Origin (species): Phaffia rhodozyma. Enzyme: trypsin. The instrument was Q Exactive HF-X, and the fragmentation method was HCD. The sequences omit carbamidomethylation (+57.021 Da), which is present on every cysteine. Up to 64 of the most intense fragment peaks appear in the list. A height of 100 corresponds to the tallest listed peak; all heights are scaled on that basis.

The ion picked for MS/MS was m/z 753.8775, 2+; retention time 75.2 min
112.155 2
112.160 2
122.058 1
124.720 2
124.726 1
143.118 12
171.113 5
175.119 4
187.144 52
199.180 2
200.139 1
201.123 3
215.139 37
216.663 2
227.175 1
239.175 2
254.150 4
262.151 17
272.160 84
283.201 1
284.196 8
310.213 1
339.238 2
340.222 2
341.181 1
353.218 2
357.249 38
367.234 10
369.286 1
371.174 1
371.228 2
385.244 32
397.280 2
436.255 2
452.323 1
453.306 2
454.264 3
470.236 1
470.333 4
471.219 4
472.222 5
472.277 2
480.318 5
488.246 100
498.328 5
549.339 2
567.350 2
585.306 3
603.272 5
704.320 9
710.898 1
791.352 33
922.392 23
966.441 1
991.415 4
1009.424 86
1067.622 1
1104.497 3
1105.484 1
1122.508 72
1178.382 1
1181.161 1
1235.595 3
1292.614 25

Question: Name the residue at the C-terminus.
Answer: That is arginine (R).

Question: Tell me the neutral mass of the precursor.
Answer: Taking the proton mass 1.00728 off the m/z and then multiplying by 2 gives 1505.740 Da.

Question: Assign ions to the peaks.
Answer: 175.119 y1, 262.151 y2, 488.246 y4, 603.272 y5, 704.320 y6, 791.352 y7, 922.392 y8, 1009.424 y9, 1122.508 y10, 1235.595 y11, 1292.614 y12, 215.139 b2, 272.160 b3, 385.244 b4, 498.328 b5, 470.236 y4-H2O, 471.219 y4-NH3, 991.415 y9-H2O, 1104.497 y10-H2O, 1105.484 y10-NH3, 254.150 b3-H2O, 367.234 b4-H2O, 480.318 b5-H2O, 567.350 b6-H2O, 187.144 a2, 357.249 a4, 470.333 a5, 143.118 LG-CO internal, 171.113 LG internal, 199.180 II-CO internal, 201.123 IS internal, 227.175 II internal, 284.196 LGI internal, 371.228 GIIS internal, 397.280 LGII internal

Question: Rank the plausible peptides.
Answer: TLGIISMSTDPESR 0.99

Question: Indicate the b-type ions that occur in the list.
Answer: b2, b3, b4 and b5.

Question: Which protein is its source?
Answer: Ornithine aminotransferase (A0A0F7SRA4), residues 151 to 164.

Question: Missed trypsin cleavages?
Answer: Count: 0.